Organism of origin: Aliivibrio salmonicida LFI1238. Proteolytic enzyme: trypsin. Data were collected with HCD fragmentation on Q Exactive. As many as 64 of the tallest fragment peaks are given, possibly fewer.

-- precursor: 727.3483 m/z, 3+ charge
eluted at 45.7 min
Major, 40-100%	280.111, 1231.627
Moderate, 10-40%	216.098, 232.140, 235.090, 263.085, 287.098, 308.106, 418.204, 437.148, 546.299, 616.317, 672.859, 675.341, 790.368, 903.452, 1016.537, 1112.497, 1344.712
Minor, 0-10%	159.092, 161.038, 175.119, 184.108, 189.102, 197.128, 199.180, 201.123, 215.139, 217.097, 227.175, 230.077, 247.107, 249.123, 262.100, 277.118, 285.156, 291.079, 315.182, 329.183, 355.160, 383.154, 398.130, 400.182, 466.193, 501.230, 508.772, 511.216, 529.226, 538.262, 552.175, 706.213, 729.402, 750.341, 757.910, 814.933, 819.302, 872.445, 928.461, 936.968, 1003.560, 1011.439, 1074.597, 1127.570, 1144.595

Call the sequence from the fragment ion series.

For the precursor at m/z 727.3483 in charge state 3+, the neutral mass is 2179.023 Da.

y-ion series, C-terminus onward, starting at 19.018 (water plus a proton):
y1 175.119: +156.101 = R
y2 232.140: +57.021 = G
y(n) 418.204: +186.064 = maybe W, or A + D, or E + G; order not shown
y(n) 546.299: +128.095 = K
y(n) 675.341: +129.042 = E
y(n) 790.368: +115.027 = D
y(n) 903.452: +113.084 = L/I
y(n) 1016.537: +113.085 = L/I
y(n) 1144.595: +128.058 = Q
y(n) 1231.627: +87.032 = S
y(n) 1344.712: +113.085 = L/I
From the last y ion up to MH+: 835.32 = residues left unassigned

b series | from N-terminus | start H+ (1.007):
b2 308.106: +307.099 = maybe C(+57.02) + F; order not shown
b3 437.148: +129.042 = E
b4 552.175: +115.027 = D

Joining the ladders at b 552.175 and y 1344.712: 284.15 = maybe Q + R; order not shown

Partial sequence: (307.099 Da)ED(284.15 Da)LSQLLDEK(186.064 Da)GR. Any L could be I.

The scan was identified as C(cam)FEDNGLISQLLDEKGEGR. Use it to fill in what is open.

307.099 = C(cam)F (calculated 307.099)
284.15 = NGL (calculated 284.148)
186.064 = GE (calculated 186.064)
The peptide's calculated mass is 2179.022 Da.

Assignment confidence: firm
Peak annotations:
mz,ion
175.12,y1
232.14,y2
418.20,y4
546.30,y5
675.34,y6
790.37,y7
903.45,y8
1016.54,y9
508.77,y9^2
1144.60,y10
1231.63,y11
616.32,y11^2
1344.71,y12
672.86,y12^2
729.40,y13^2
757.91,y14^2
814.93,y15^2
872.45,y16^2
936.97,y17^2
308.11,b2
437.15,b3
552.18,b4
1127.57,y10-NH3
928.46,y17-NH3^2
706.21,b6-NH3
819.30,b7-NH3
280.11,a2
199.18,int(LI-CO)
201.12,int(IS)
216.10,int(SQ)
227.18,int(LI)
230.08,int(DN)
249.12,int(FE-CO)
277.12,int(FE)
285.16,int(NGL)
287.10,int(DNG)
329.18,int(ISQ)
400.18,int(DNGL)